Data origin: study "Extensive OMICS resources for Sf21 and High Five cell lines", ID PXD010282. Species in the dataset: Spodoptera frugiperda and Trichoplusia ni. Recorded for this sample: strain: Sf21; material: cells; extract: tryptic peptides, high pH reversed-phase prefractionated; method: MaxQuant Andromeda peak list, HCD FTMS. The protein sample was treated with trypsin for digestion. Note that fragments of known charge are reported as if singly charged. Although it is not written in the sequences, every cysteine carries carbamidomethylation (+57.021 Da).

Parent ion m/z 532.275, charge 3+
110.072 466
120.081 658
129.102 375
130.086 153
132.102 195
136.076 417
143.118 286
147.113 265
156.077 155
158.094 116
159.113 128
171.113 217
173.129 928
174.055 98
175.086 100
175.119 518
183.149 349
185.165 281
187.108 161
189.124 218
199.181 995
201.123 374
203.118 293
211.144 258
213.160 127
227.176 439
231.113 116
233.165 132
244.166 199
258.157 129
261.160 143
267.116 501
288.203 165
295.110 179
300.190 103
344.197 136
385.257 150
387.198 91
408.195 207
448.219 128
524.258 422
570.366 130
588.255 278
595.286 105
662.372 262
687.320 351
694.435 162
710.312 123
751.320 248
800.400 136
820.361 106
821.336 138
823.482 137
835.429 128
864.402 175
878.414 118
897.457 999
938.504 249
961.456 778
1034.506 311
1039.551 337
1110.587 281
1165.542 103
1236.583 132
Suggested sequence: M(ox)FLILPLYHEM(ox)R [99%]
Modified residues: oxidation on M1 and oxidation on M11 | Chemical formula: C74H115N17O18S2 | Order taken from the database: M1-F2, H9-M11
Peak assignments: 175.119 -> y1, 588.255 -> y4, 751.320 -> y5, 864.402 -> y6, 961.456 -> y7, 295.110 -> b2, 408.195 -> b3, 158.094 -> y1-17, 258.157 -> y2-64, 387.198 -> y3-64, 524.258 -> y4-64, 687.320 -> y5-64, 800.400 -> y6-64, 897.457 -> y7-64, 231.113 -> b2-64, 344.197 -> b3-64, 570.366 -> b5-64, 267.116 -> a2, 110.072 -> H immonium, 120.081 -> F immonium, 136.076 -> Y immonium